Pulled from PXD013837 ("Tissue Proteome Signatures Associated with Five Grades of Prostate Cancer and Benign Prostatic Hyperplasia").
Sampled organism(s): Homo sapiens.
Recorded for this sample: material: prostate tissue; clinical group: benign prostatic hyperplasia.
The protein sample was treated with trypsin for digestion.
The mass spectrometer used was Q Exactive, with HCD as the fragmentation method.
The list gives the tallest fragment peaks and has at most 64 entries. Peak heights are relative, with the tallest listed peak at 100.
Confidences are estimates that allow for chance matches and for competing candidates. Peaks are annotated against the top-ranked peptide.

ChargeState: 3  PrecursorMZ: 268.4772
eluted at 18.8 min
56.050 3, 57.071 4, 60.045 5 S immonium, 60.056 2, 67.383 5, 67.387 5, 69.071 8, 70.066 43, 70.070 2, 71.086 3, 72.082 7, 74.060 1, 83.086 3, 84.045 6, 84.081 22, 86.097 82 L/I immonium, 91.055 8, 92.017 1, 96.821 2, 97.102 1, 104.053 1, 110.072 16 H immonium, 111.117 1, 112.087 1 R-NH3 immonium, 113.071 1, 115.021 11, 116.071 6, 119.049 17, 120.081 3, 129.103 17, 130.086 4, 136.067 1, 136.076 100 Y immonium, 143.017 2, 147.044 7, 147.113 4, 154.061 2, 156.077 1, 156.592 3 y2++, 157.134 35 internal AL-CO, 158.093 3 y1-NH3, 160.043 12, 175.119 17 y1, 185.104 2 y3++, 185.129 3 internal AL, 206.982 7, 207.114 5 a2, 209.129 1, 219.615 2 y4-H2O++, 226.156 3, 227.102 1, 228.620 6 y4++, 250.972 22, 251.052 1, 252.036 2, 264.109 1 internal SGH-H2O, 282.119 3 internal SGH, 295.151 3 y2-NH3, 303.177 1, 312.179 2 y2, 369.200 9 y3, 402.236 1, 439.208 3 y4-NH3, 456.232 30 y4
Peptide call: YALSGHR
Estimated probability: 80%
Precursor neutral mass: 802.410 Da